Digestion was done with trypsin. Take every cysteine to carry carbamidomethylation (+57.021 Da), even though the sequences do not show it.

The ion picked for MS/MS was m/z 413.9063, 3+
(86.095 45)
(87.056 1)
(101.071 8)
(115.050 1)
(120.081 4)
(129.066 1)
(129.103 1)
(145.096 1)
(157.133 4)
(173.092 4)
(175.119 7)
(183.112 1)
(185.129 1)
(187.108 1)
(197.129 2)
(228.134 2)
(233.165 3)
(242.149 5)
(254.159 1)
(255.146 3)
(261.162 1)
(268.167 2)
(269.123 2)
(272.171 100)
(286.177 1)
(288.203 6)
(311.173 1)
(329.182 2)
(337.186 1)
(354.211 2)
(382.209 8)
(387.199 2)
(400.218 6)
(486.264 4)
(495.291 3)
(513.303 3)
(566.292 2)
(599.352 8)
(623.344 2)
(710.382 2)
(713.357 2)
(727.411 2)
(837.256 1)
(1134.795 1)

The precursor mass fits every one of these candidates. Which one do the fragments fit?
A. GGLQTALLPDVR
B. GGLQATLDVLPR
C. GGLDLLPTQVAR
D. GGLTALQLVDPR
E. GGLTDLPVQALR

Candidate D: GGLTALQLVDPR. Match counts for b and y ions: 5 for A, 5 for B, 3 for C, 11 for D and 5 for E.

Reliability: secure
Annotation: 86.095 imm(L/I), 87.056 a2, 101.071 imm(Q), 115.050 b2, 145.096 internal TA-28, 157.133 internal AL-28, 173.092 internal TA, 175.119 y1, 185.129 internal AL, 228.134 b3, 242.149 internal LQ, 254.159 y2-18, 255.146 y2-17, 268.167 internal LTA-18, 272.171 y2, 286.177 internal LTA, 311.173 b4-18, 329.182 b4, 382.209 b5-18, 387.199 y3, 400.218 b5, 486.264 y4, 495.291 b6-18, 513.303 b6, 599.352 y5, 623.344 b7-18, 710.382 y6-17, 727.411 y6